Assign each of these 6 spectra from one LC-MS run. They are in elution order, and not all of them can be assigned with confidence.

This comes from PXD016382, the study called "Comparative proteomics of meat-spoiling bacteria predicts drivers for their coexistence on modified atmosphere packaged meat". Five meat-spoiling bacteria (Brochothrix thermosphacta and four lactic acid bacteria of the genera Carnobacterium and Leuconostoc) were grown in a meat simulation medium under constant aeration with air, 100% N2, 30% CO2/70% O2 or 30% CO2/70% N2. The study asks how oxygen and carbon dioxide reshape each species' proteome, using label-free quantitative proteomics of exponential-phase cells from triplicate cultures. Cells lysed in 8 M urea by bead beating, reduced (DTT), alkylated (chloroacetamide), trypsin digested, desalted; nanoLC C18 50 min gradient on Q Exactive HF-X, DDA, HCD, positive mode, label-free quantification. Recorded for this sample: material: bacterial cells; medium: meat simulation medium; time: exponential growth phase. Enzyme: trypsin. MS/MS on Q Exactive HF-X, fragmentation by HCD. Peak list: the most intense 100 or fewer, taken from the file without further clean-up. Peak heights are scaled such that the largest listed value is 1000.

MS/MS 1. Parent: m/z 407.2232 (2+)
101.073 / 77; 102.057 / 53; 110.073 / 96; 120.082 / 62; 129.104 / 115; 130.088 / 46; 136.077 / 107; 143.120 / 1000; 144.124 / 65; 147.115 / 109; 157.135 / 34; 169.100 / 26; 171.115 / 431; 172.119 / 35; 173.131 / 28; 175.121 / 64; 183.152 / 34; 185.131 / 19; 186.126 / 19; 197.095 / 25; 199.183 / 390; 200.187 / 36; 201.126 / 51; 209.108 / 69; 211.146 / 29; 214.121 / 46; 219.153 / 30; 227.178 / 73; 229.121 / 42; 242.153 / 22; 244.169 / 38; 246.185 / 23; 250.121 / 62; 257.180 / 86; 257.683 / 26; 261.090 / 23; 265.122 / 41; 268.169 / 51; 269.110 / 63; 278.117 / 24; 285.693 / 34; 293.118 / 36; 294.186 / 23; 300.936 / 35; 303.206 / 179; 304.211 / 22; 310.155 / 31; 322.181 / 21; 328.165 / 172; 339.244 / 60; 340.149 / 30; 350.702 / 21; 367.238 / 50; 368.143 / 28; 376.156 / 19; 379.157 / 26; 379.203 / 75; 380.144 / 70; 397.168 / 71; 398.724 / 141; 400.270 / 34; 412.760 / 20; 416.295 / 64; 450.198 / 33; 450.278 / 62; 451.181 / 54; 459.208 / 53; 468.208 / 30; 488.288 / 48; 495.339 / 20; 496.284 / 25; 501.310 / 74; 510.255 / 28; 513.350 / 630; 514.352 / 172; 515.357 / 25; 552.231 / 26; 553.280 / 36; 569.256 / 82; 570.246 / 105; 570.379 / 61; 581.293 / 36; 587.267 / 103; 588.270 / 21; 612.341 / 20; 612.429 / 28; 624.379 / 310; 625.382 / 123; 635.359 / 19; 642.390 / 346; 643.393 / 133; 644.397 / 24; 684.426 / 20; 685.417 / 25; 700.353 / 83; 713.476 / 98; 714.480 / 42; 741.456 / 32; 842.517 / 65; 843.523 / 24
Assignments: {"101.073": "imm(Q)", "102.057": "y(1)-H2O", "110.073": "imm(H)", "199.183": "a(2)", "200.187": "a(2) 13C", "227.178": "b(2)", "310.155": "y(3)-H2O", "328.165": "y(3)", "459.208": "y(4)", "569.256": "y(5)-H2O", "570.246": "y(5)-NH3", "587.267": "y(5)", "588.270": "y(5) 13C", "700.353": "y(6)"}
Possible identities:
  LLQMHAT	60%
  something else	40%

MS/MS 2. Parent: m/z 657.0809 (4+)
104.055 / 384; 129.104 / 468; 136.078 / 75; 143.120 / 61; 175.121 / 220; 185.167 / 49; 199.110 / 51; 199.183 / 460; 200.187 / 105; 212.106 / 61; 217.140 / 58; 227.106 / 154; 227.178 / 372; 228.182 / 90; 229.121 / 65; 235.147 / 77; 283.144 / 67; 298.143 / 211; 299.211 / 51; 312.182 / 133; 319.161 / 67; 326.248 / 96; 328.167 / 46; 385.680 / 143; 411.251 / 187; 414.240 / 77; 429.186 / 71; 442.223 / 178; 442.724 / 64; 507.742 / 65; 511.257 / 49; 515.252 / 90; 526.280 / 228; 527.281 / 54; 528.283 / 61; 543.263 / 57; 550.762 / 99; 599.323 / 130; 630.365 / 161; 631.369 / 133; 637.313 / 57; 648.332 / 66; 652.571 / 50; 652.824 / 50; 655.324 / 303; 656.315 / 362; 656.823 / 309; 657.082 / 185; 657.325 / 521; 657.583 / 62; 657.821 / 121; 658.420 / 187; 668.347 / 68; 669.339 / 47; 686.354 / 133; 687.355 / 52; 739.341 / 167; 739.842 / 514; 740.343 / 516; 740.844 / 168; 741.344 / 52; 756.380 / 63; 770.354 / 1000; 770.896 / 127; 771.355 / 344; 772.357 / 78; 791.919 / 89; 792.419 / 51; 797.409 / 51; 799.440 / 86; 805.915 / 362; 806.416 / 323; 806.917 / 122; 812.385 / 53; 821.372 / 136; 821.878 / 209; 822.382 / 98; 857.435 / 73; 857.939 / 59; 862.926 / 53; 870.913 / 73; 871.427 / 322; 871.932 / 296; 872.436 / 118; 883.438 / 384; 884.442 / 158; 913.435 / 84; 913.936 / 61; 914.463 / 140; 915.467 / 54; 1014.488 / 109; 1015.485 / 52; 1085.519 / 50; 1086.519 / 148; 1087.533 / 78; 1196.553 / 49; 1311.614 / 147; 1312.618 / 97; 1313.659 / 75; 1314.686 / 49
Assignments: {"104.055": "imm(M)", "175.121": "y(1)", "199.110": "b(4)-NH3^2", "227.106": "internal-PE", "229.121": "internal-ID", "298.143": "internal-PEA", "299.211": "b(3)", "312.182": "y(2)", "319.161": "y(5)-H2O^2", "328.167": "y(5)^2", "385.680": "y(6)^2", "411.251": "y(3)", "414.240": "b(4)", "429.186": "internal-PEAM", "442.223": "y(7)^2", "442.724": "y(7)^2 13C", "507.742": "y(8)^2", "511.257": "b(5)-NH3", "526.280": "y(4)", "527.281": "y(4) 13C", "528.283": "b(5)", "543.263": "y(9)^2", "599.323": "b(6)", "637.313": "y(5)-H2O", "652.571": "parent-NH3^4", "652.824": "parent-NH3^4 13C", "655.324": "y(5)", "668.347": "b(7)-H2O", "686.354": "b(7)", "687.355": "b(7) 13C", "770.354": "y(6)", "771.355": "y(6) 13C", "772.357": "y(6) 13C2", "797.409": "b(16)-NH3^2", "799.440": "b(8)", "805.915": "b(16)^2", "806.416": "b(16)^2 13C", "806.917": "b(16)^2 13C2", "862.926": "b(17)-NH3^2", "883.438": "y(7)", "884.442": "y(7) 13C", "913.435": "y(16)^2", "913.936": "y(16)^2 13C", "914.463": "b(9)", "915.467": "b(9) 13C", "1014.488": "y(8)", "1015.485": "y(8) 13C", "1085.519": "y(9)", "1086.519": "b(11)", "1196.553": "y(10)-H2O", "1311.614": "y(11)", "1312.618": "y(11) 13C"}
Possible identities:
  KAVDNASIDGDKVPEAMIDEDVHR isolated at M+1	99%

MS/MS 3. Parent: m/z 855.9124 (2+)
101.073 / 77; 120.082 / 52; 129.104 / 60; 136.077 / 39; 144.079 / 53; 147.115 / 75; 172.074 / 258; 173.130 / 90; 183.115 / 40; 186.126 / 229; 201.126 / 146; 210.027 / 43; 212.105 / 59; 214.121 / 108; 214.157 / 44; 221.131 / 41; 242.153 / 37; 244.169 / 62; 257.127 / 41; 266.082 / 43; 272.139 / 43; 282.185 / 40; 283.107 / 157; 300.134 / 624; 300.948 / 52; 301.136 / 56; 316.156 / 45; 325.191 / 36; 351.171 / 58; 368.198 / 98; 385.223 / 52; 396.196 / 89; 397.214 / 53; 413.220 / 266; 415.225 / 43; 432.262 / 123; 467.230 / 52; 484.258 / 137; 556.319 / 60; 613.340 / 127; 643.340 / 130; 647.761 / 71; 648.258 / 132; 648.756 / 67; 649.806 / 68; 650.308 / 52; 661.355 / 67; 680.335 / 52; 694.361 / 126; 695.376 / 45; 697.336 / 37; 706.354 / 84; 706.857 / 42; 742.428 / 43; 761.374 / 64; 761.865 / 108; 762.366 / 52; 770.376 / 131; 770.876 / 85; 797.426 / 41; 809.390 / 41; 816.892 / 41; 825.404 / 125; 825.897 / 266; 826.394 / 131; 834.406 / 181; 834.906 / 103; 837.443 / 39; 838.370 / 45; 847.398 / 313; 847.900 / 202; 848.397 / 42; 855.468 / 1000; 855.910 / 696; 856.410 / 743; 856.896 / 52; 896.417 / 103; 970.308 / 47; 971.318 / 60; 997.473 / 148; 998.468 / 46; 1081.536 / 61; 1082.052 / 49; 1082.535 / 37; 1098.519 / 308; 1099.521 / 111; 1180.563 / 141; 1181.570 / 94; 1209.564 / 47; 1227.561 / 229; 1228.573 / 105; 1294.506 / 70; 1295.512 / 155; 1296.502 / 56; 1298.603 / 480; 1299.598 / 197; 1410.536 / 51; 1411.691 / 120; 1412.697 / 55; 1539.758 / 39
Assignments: {"101.073": "imm(Q)", "120.082": "imm(F)", "129.104": "y(1)-H2O", "144.079": "a(1)", "147.115": "y(1)", "172.074": "b(1)", "214.157": "internal-QI-CO", "242.153": "internal-QI", "272.139": "a(2)", "283.107": "b(2)-NH3", "300.134": "b(2)", "301.136": "b(2) 13C", "385.223": "a(3)", "396.196": "b(3)-NH3", "413.220": "b(3)", "415.225": "internal-IAET", "432.262": "y(3)", "467.230": "b(4)-NH3", "484.258": "b(4)", "649.806": "y(11)^2", "650.308": "y(11)^2 13C", "694.361": "y(5)", "697.336": "y(12)-H2O^2", "706.354": "y(12)^2", "706.857": "y(12)^2 13C", "761.374": "y(13)-H2O^2", "761.865": "y(13)-NH3^2", "762.366": "y(13)-NH3^2 13C", "770.376": "y(13)^2", "770.876": "y(13)^2 13C", "809.390": "y(6)", "847.398": "parent-NH3^2", "847.900": "parent-NH3^2 13C", "848.397": "parent-NH3^2 13C2", "855.910": "parent^2", "856.410": "parent^2 13C", "896.417": "y(7)", "997.473": "y(8)", "998.468": "y(8) 13C", "1098.519": "y(9)", "1099.521": "y(9) 13C", "1209.564": "y(10)-H2O", "1227.561": "y(10)", "1228.573": "y(10) 13C", "1298.603": "y(11)", "1299.598": "y(11) 13C", "1411.691": "y(12)", "1412.697": "y(12) 13C", "1539.758": "y(13)"}
Possible identities:
  (+43.01)-QQIAETTSDFDREK	90%

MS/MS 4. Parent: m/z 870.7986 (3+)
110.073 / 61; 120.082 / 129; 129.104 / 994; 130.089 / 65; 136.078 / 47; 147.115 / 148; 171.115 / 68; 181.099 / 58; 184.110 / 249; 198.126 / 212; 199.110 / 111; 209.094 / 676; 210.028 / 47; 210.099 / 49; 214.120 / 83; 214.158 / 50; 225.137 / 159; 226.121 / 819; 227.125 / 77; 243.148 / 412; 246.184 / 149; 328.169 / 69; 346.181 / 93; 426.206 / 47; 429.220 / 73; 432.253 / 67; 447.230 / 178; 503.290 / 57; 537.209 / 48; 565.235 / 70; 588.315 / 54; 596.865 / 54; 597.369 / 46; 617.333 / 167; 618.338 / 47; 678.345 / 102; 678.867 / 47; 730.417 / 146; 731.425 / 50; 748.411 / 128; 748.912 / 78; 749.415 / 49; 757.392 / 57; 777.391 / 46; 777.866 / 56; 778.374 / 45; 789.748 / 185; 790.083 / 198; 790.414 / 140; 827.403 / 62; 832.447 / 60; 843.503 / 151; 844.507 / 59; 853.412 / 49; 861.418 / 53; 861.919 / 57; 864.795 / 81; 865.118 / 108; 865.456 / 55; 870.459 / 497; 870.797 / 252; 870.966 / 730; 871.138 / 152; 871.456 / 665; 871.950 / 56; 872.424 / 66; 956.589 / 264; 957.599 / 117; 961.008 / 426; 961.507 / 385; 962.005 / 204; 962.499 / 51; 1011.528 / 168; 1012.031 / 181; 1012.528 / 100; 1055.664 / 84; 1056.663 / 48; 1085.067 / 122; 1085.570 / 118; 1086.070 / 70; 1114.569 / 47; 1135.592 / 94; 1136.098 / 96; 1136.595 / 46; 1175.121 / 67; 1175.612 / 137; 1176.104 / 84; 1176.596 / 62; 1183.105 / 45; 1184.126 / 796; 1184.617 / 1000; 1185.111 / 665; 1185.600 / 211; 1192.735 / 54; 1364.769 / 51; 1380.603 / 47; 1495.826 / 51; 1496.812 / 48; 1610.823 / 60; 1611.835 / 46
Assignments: {"110.073": "imm(H)", "120.082": "imm(F)", "129.104": "y(1)-H2O", "130.089": "y(1)-NH3", "147.115": "y(1)", "171.115": "internal-PT-CO", "181.099": "internal-PT-H2O", "199.110": "internal-PT", "214.120": "internal-NV", "225.137": "b(2)-H2O", "226.121": "b(2)-NH3", "227.125": "b(2)-NH3 13C", "243.148": "b(2)", "246.184": "y(2)", "328.169": "internal-PTF-H2O", "346.181": "internal-PTF", "426.206": "internal-PNVD", "432.253": "y(4)", "447.230": "internal-PTFT", "503.290": "y(5)", "588.315": "b(5)", "596.865": "y(11)^2", "597.369": "y(11)^2 13C", "617.333": "y(6)", "618.338": "y(6) 13C", "730.417": "y(7)", "731.425": "y(7) 13C", "748.411": "y(14)^2", "748.912": "y(14)^2 13C", "749.415": "y(14)^2 13C2", "757.392": "y(21)^3", "777.866": "b(14)^2", "778.374": "b(14)^2 13C", "789.748": "y(22)^3", "790.083": "y(22)^3 13C", "790.414": "y(22)^3 13C2", "827.403": "b(15)^2", "832.447": "y(23)^3", "843.503": "y(8)", "844.507": "y(8) 13C", "864.795": "parent-NH3^3", "870.459": "parent^3", "870.797": "parent^3 13C", "871.138": "parent^3 13C2", "956.589": "y(9)", "957.599": "y(9) 13C", "961.008": "y(18)^2", "961.507": "y(18)^2 13C", "962.005": "y(18)^2 13C2", "962.499": "y(18)^2 13C3", "1011.528": "y(19)^2", "1012.031": "y(19)^2 13C", "1012.528": "y(19)^2 13C2", "1055.664": "y(10)", "1056.663": "y(10) 13C", "1085.067": "y(20)^2", "1085.570": "y(20)^2 13C", "1086.070": "y(20)^2 13C2", "1114.569": "b(10)", "1135.592": "y(21)^2", "1136.098": "y(21)^2 13C", "1136.595": "y(21)^2 13C2", "1175.121": "y(22)-H2O^2", "1175.612": "y(22)-NH3^2", "1176.104": "y(22)-NH3^2 13C", "1176.596": "y(22)-NH3^2 13C2", "1184.126": "y(22)^2", "1184.617": "y(22)^2 13C", "1185.111": "y(22)^2 13C2", "1364.769": "y(13)", "1495.826": "y(14)", "1610.823": "y(15)", "1611.835": "y(15) 13C"}
Possible identities:
  NKPTFTPNVDMGDHVIIINAGEVK isolated at M+1	99%

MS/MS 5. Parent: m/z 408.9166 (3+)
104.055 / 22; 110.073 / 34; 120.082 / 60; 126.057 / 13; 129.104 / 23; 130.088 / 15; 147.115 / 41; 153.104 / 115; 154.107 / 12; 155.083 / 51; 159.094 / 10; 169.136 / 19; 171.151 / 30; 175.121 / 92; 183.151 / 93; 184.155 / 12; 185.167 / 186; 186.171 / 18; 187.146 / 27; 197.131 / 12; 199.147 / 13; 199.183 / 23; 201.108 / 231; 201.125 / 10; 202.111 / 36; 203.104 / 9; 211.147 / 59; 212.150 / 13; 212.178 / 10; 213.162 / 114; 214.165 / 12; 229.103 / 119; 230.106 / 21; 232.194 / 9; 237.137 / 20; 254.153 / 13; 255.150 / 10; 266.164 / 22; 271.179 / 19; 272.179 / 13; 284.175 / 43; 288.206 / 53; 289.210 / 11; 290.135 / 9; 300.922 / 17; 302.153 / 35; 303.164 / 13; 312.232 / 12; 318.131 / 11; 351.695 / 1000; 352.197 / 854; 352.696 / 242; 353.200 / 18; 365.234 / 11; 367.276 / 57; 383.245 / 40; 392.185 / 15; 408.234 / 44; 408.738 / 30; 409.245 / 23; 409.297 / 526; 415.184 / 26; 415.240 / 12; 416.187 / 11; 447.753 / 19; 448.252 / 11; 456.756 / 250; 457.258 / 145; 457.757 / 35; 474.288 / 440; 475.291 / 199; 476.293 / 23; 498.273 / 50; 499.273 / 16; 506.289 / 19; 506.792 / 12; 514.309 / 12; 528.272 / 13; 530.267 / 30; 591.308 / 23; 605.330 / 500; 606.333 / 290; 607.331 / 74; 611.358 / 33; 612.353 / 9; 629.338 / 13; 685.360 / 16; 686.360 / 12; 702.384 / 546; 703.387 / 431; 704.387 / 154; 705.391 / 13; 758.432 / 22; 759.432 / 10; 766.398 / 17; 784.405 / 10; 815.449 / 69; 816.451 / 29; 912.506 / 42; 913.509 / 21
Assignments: {"110.073": "imm(H)", "120.082": "imm(F)", "129.104": "y(1)-H2O", "130.088": "y(1)-NH3", "147.115": "y(1)", "185.167": "a(2)", "186.171": "a(2) 13C", "213.162": "b(2)", "214.165": "b(2) 13C", "254.153": "internal-VPG", "266.164": "y(2)-H2O", "284.175": "y(2)", "302.153": "internal-PGF", "312.232": "b(3)", "365.234": "y(3)-H2O", "383.245": "y(3)", "415.240": "internal-PGFI", "447.753": "y(8)-H2O^2", "448.252": "y(8)-H2O^2 13C", "456.756": "y(8)^2", "457.258": "y(8)^2 13C", "457.757": "y(8)^2 13C2", "498.273": "y(4)", "499.273": "y(4) 13C", "506.289": "y(9)^2", "506.792": "y(9)^2 13C", "530.267": "internal-PGFID", "611.358": "y(5)", "629.338": "internal-PGFIDV", "758.432": "y(6)", "759.432": "y(6) 13C", "815.449": "y(7)", "816.451": "y(7) 13C", "912.506": "y(8)", "913.509": "y(8) 13C"}
Possible identities:
  LVVPGFIDVHK isolated at M+1	99%

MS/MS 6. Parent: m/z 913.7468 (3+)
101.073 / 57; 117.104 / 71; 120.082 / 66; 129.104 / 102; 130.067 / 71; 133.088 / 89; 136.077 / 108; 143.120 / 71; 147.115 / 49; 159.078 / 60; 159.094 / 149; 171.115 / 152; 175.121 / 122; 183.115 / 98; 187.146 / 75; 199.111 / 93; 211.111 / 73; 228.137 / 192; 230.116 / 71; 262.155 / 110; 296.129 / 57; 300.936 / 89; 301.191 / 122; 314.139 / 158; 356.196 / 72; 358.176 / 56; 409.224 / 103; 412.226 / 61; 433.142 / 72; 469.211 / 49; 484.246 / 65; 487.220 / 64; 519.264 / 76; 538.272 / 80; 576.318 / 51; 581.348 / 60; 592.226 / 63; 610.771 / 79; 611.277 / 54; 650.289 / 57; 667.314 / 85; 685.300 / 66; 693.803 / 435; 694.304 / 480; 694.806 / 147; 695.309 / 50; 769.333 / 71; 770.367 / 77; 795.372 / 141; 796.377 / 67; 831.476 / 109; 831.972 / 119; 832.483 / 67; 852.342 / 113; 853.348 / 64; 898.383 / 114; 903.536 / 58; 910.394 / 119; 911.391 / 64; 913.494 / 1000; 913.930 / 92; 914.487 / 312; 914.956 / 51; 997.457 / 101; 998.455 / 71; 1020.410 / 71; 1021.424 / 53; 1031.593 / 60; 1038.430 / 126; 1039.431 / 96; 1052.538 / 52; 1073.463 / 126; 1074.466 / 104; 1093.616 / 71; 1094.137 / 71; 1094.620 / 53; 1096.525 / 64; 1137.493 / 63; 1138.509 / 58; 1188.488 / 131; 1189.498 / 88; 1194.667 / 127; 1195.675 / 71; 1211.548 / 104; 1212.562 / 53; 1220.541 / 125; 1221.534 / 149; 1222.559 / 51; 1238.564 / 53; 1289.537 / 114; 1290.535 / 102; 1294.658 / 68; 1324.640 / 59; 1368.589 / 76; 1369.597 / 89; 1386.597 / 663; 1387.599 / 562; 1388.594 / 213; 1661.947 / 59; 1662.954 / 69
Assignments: {"101.073": "imm(Q)", "120.082": "imm(F)", "136.077": "imm(Y)", "159.078": "b(2)", "159.094": "imm(W)", "171.115": "internal-PT-CO", "175.121": "y(1)", "199.111": "internal-PT", "230.116": "b(3)", "262.155": "y(2)", "296.129": "internal-PTD-H2O", "314.139": "internal-PTD", "358.176": "b(5)", "409.224": "y(3)", "469.211": "b(6)-H2O", "487.220": "b(6)", "538.272": "y(4)", "650.289": "b(7)", "667.314": "y(5)", "685.300": "y(11)-NH3^2", "693.803": "y(11)^2", "694.304": "y(11)^2 13C", "694.806": "y(11)^2 13C2", "695.309": "y(11)^2 13C3", "795.372": "y(6)", "796.377": "y(6) 13C", "852.342": "b(9)", "853.348": "b(9) 13C", "910.394": "y(7)", "911.391": "y(7) 13C", "1020.410": "b(10)-H2O", "1038.430": "b(10)", "1039.431": "b(10) 13C", "1073.463": "y(8)", "1074.466": "y(8) 13C", "1137.493": "b(11)", "1188.488": "y(9)", "1189.498": "y(9) 13C", "1220.541": "b(12)-H2O", "1221.534": "b(12)-H2O 13C", "1238.564": "b(12)", "1289.537": "y(10)", "1290.535": "y(10) 13C", "1368.589": "y(11)-H2O", "1369.597": "y(11)-H2O 13C", "1386.597": "y(11)", "1387.599": "y(11) 13C", "1388.594": "y(11) 13C2"}
Possible identities:
  TGAGAEYSDWVTLPTDYDQEEFSR isolated at M+2	99%